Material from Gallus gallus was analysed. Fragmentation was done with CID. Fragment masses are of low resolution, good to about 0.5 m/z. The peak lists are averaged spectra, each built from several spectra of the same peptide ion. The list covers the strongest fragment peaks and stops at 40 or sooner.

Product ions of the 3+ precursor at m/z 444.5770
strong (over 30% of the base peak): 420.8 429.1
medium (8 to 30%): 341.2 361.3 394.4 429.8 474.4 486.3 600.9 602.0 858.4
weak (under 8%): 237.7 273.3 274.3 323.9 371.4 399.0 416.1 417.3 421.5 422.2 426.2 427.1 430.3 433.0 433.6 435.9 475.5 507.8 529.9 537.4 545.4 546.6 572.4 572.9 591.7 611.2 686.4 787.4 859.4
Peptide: LGESADLTAISVR
Match confidence: high
PTMs: none
Explained intensity: 47%
Order not shown by the fragments: L1-L7, V12-R13
What each peak is: {"y4(2+)": 237.7, "y5(2+)": 273.3, "y2": 274.3, "y6(2+)": 323.9, "y3": 361.3, "b8(2+)": 394.4, "b9-H2O(2+)": 420.8, "b9(2+)": 429.8, "y4": 474.4, "y4 M+1": 475.5, "b10(2+)": 486.3, "b11(2+)": 529.9, "y5": 545.4, "y12-H2O(2+)": 600.9, "b7": 686.4, "b8": 787.4, "b9": 858.4, "b9 M+1": 859.4}